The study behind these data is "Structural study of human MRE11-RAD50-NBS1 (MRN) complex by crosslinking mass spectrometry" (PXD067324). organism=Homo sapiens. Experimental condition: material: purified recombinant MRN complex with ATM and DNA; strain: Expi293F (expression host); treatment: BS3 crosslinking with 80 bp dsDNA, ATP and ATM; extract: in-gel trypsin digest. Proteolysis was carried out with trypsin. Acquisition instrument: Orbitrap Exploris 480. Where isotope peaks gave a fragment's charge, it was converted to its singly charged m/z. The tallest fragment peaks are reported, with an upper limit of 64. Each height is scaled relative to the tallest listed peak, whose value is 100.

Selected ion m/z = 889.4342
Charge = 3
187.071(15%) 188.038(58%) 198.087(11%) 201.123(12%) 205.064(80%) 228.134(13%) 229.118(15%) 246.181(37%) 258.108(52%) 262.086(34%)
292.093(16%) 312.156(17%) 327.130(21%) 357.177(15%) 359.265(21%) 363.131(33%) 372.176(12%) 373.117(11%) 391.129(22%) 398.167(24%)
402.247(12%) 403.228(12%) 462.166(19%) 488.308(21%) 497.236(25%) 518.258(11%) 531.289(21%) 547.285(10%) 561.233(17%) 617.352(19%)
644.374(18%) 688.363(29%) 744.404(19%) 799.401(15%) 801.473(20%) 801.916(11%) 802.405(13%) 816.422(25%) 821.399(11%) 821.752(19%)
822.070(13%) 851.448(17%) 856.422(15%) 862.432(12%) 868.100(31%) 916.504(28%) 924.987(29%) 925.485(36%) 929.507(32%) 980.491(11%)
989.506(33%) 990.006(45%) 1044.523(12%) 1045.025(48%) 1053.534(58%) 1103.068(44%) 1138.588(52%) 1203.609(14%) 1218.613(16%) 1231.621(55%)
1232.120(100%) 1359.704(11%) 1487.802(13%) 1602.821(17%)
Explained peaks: 246.18 is y2 +VK; 359.27 is y3 +L; 488.31 is y4 +E; 617.35 is y5 +E; 801.47 is y7 +AI; 916.50 is y8 +D; 1359.70 is y11 +EEK(cam); 1487.80 is y12 +K; 744.40 is y12^2; 1602.82 is y13 +D; 801.92 is y13^2; 851.45 is y14^2 +V; 924.99 is y15^2 +F; 989.51 is y16^2 +E; 1053.53 is y17^2 +Q; 1103.07 is y18^2 +V; 1138.59 is y19^2 +A; 802.41 is y20^3 +E; 1231.62 is y21^2 +G; 205.06 is b2 +GM(ox); 262.09 is b3 +G; 391.13 is b4 +E; 462.17 is b5 +A; 561.23 is b6 +V; 980.49 is y16-H2O^2; 1044.52 is y17-H2O^2; 1045.03 is y17-NH3^2; 198.09 is b3-CH4SO; 327.13 is b4-CH4SO; 373.12 is b4-H2O; 398.17 is b5-CH4SO; 497.24 is b6-CH4SO; 363.13 is a4; 868.10 is precursor-CH4SO^3; 187.07 is int GE; 228.13 is int VQ; 258.11 is int QE; 357.18 is int VQE; 372.18 is int IEE; 925.49 is y15^2 13C; 990.01 is y16^2 13C; 1232.12 is y21^2 13C
ID: GM(ox)GEAVQEFVDKEEK(cam)DAIEELVK, 55%; GM(ox)GEAVQEFVDKEE(cam)KDAIEELVK, 10%; GM(ox)GEAVQEFVDKE(cam)EKDAIEELVK, 5%